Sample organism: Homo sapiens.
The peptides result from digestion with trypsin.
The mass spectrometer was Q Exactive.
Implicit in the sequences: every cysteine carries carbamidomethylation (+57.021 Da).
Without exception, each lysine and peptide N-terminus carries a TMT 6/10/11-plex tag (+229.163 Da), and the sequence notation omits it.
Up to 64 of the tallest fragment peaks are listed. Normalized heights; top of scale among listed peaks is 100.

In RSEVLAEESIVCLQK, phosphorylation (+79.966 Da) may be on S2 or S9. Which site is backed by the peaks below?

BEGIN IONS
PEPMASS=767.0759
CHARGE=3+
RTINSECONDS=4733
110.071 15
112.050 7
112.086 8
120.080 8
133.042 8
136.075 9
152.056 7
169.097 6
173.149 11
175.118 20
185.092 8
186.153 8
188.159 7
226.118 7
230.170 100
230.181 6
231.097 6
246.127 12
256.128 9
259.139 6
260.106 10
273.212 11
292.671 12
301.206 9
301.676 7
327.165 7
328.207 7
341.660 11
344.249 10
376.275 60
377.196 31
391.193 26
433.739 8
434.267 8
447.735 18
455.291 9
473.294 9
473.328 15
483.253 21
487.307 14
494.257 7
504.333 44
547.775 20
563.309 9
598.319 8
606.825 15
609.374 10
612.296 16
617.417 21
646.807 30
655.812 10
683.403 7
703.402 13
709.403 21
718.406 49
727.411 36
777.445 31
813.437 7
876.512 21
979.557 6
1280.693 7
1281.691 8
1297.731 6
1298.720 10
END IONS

Ion(s) b4++ at 391.193, b6++ at 483.253 and b7++ at 547.775: match for S2, no match for S9. So it is S2: RS[Phospho]EVLAEESIVCLQK.

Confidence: 0.99
Peak labels:
intact tag 230.170
y1 376.275
y2 504.333
y4 777.445
b9-H2O++ 646.807
b4++ 391.193
y5 876.512
y3 617.417
b6++ 483.253
b7++ 547.775
b5++ 447.735
b8++ 612.296
b9-H3PO4++ 606.825
y2-NH3 487.307
b3-H3PO4++ 292.671
b3++ 341.660
int VC 260.106
b9++ 655.812
b8-H3PO4++ 563.309
b2-H3PO4 455.291
b6-H3PO4++ 434.267
immonium R-NH3 112.086
immonium C(cam) 133.042
b4-H3PO4 683.403